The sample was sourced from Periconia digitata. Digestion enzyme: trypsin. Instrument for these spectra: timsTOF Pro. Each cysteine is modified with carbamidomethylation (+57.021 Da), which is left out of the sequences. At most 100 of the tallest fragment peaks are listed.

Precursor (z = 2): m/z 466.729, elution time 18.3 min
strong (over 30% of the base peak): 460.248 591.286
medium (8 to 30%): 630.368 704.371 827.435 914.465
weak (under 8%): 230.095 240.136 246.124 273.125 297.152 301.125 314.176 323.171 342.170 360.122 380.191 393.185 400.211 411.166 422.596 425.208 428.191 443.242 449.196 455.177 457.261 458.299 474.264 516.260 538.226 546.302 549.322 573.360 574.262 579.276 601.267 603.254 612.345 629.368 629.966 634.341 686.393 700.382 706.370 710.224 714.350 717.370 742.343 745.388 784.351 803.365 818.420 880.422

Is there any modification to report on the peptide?
Modifications to report: none.

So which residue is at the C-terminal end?
Arginine, symbol R.

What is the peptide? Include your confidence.
GGNIMGLDR
Estimated confidence: high, 99%
Lower-ranked matches: none close

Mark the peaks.
y4 at 460.248; y5-NH3 at 574.262; y5 at 591.286; y6 at 704.371; y7 at 818.420

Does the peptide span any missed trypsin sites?
None present.